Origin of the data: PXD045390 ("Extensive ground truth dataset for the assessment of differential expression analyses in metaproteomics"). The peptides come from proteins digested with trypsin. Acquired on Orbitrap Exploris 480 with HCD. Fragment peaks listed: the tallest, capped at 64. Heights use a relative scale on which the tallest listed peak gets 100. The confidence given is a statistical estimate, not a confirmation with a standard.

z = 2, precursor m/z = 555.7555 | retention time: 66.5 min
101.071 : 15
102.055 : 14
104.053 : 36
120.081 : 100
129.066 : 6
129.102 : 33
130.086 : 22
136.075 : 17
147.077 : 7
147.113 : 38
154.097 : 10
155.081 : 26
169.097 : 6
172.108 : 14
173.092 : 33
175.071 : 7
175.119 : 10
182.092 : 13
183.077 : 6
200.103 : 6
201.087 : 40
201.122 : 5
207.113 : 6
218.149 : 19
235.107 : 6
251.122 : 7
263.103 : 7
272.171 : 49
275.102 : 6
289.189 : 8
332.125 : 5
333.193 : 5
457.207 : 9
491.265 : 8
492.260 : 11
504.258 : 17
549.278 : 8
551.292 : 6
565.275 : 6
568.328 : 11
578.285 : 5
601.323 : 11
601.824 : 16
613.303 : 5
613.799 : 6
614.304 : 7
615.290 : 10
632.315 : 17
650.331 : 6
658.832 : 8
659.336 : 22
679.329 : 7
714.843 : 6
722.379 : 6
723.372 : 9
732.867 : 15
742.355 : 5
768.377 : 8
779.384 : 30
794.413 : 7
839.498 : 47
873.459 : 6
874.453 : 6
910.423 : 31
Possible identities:
1. AEMFQGNWK, 0.99
Elemental formula: C50H71N13O14S | Calculated mass: 1109.4964 Da | Error: +0.0 ppm | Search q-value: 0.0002 | Neutral mass: 1109.496 Da | Residues whose order the peaks leave open: A1-E2, G6-N7
Peaks accounted for: 120.081: F immonium; 201.087: b2; 147.113: y1; 104.053: M immonium; 173.092: a2; 129.102: y1-H2O; 910.423: y7; 779.384: y6; 130.086: y1-NH3; 504.258: y4; 632.315: y5; 101.071: Q immonium; 102.055: E immonium; 615.290: y5-NH3; 183.077: b2-H2O; 333.193: y2; 332.125: b3